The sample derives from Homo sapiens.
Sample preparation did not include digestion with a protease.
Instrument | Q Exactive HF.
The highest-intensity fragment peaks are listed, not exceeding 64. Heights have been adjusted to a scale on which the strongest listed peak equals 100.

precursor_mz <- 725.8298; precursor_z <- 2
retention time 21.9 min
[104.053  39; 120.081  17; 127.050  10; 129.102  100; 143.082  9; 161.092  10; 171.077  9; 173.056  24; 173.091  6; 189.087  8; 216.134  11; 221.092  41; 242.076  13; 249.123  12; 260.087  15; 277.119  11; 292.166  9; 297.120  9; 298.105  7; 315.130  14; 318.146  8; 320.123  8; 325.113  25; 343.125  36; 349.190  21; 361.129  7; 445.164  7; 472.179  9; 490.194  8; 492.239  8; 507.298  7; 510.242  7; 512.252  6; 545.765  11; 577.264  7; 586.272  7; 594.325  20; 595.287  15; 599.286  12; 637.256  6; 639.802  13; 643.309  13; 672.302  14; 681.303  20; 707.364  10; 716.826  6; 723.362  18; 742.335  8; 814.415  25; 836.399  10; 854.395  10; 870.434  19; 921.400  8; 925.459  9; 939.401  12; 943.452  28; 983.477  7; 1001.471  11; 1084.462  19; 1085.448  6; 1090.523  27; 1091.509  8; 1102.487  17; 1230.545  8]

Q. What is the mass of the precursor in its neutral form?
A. Subtract 1.00728 from the m/z and multiply the result by 2: 1449.645 Da.

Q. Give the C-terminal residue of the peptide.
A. That is alanine (A).

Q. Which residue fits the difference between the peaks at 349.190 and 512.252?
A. A gap of 163.062 fits tyrosine (Y), residue mass 163.063.

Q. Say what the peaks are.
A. 221.092 [y2 +MA] | 349.190 [y3 +K] | 512.252 [y4 +Y] | 599.286 [y5 +S] | 814.415 [y7 +SK] | 943.452 [y8 +E] | 1090.523 [y9 +F] | 545.765 [y9²⁺] | 639.802 [y11²⁺ +ST] | 173.056 [b2 +GD] | 260.087 [b3 +S] | 361.129 [b4 +T] | 939.401 [b9] | 1230.545 [b11 +YK] | 681.303 [b12²⁺ +M] | 242.076 [b3-H2O] | 343.125 [b4-H2O] | 490.194 [b5-H2O] | 921.400 [b9-H2O] | 1084.462 [b10-H2O] | 1085.448 [b10-NH3] | 672.302 [b12-H2O²⁺] | 716.826 [precursor-H2O²⁺] | 161.092 [ST-CO internal] | 171.077 [ST-H2O internal] | 189.087 [ST internal] | 216.134 [SK internal] | 249.123 [TF internal] | 277.119 [FE internal] | 292.166 [YK internal] | 492.239 [FESK internal] | 507.298 [KSYK internal] | 510.242 [SYKM internal] | 104.053 [imm. M] | 120.081 [imm. F] | 1091.509 [y9 iso1]

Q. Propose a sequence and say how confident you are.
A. GDSTFESKSYKMA
Posterior probability: 99%
Next best: nothing close

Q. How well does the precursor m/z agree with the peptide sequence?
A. Error +0.3 ppm vs. calculated m/z 725.8296.

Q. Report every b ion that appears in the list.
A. b2, b3, b4, b9, b11 and b12.